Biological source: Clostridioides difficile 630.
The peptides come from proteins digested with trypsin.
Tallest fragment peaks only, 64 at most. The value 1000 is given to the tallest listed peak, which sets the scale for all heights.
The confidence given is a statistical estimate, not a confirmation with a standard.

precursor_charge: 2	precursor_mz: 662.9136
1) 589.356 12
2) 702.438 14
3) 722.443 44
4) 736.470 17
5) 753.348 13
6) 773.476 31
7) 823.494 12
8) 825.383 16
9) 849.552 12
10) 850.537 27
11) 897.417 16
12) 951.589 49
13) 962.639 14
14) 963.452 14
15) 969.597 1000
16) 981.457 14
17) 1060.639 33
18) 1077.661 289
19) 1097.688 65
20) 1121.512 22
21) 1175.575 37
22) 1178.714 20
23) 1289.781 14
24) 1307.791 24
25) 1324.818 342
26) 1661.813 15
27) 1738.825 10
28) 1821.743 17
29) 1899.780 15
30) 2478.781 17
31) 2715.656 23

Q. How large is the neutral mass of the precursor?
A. M = (m/z − 1.00728) × 2 = 1323.813 Da.

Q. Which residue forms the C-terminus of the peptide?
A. It is lysine (K).

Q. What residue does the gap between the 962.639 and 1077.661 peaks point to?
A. The match is aspartate (D): gap 115.022, residue mass 115.027.

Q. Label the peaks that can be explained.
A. 589.356 -> y5; 702.438 -> y6; 736.470 -> b7; 773.476 -> y7; 849.552 -> b8; 951.589 -> y9-H2O; 962.639 -> b9; 969.597 -> y9; 1060.639 -> b10-NH3; 1077.661 -> b10; 1097.688 -> y10; 1178.714 -> b11; 1324.818 -> prec

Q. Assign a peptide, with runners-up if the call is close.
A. LNKPVAILLDTK
Match probability: 99%
Close rivals: none

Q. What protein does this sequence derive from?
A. Pyruvate kinase (pyk, Q180P2), residues 61 to 72.

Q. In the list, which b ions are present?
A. b7, b8, b9, b10 and b11.